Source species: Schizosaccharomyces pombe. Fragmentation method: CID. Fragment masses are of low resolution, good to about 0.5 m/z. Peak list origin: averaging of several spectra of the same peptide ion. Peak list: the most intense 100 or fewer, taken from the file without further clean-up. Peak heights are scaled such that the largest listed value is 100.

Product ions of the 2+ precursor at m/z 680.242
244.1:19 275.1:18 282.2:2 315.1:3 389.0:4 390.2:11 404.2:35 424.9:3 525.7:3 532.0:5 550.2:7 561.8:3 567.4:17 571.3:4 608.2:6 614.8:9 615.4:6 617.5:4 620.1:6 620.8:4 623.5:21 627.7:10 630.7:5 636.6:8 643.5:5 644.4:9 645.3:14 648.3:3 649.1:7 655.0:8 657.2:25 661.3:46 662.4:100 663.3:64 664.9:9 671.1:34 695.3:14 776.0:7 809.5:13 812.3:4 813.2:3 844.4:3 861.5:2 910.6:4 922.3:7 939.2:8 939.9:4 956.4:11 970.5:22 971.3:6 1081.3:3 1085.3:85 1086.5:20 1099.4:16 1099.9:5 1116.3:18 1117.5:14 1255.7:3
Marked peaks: 244.1 [y2 +PK]; 404.2 [y3 +C[Carbamidomethyl]]; 567.4 [y4 +Y]; 695.3 [y5 +Q]; 970.5 [y7 +C[Carbamidomethyl]D]; 1085.3 [y8 +D]; 623.5 [y9++ +C[Carbamidomethyl]]; 275.1 [b2 +NC[Carbamidomethyl]]; 390.2 [b3 +D]; 956.4 [b7]; 1116.3 [b8 +C[Carbamidomethyl]]; 532.0 [b4-H2O]; 648.3 [b5-NH3]; 939.2 [b7-NH3]; 1099.4 [b8-NH3]; 671.1 [precursor-H2O++]; 1086.5 [y8 isotope]; 1117.5 [b8 isotope]
ID: NC[Carbamidomethyl]DC[Carbamidomethyl]DQYC[Carbamidomethyl]PK [high, 99%]
Modifications: carbamidomethylation on C2, carbamidomethylation on C4 and carbamidomethylation on C8
Theoretical neutral mass: 1358.4690 Da
Explained intensity: 46%
Species: Schizosaccharomyces pombe
Stretches of unproven order: C4-D5, P9-K10